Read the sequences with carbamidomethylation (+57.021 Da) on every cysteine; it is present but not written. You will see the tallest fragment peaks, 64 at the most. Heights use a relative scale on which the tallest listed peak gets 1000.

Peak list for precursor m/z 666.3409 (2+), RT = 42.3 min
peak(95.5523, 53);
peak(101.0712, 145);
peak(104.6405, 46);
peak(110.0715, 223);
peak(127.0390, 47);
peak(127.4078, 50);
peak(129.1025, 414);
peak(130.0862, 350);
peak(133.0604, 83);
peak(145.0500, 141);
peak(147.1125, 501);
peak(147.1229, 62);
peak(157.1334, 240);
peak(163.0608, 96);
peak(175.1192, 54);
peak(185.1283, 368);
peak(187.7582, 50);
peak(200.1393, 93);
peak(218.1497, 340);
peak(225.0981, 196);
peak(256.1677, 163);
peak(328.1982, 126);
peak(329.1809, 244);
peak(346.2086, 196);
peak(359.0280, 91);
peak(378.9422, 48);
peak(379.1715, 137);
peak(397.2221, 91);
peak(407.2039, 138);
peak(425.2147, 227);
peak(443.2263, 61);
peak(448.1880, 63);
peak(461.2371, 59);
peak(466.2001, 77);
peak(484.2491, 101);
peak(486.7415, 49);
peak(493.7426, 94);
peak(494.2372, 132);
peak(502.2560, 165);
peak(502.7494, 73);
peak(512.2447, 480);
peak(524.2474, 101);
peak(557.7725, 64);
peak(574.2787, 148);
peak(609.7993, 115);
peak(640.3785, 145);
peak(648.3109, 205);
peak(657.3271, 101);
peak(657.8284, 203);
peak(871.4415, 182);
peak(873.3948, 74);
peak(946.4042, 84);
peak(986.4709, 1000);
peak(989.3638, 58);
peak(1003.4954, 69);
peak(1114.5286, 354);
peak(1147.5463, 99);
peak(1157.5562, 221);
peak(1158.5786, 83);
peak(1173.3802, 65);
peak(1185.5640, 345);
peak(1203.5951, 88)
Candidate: LAAIRDACDQAK
Estimated probability: 0.99
Other contenders: none
Mods: only the fixed ones
Mass error: +0.7 ppm
Bond coverage: 8 of 11
Peak annotations: 101.0712 (imm. Q); 129.1025 (y1-H2O); 130.0862 (y1-NH3); 147.1125 (y1); 157.1334 (a2); 185.1283 (b2); 200.1393 (y2-H2O); 218.1497 (y2); 256.1677 (b3); 328.1982 (y3-H2O); 329.1809 (y3-NH3); 346.2086 (y3); 443.2263 (y4-H2O); 461.2371 (y4); 493.7426 (b9++); 557.7725 (b10++); 574.2787 (y10++); 609.7993 (y11++); 640.3785 (b6); 657.3271 (p-H2O++); 657.8284 (p-NH3++); 871.4415 (b8); 946.4042 (y8-NH3); 986.4709 (b9); 1114.5286 (b10); 1147.5463 (y10); 1185.5640 (b11)

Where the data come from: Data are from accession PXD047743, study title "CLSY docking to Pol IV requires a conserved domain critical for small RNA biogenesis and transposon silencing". Derived from Arabidopsis thaliana. Recorded for this sample: material: flowers, immunoprecipitated. Digestion of the proteins employed trypsin. Which instrument? Q Exactive.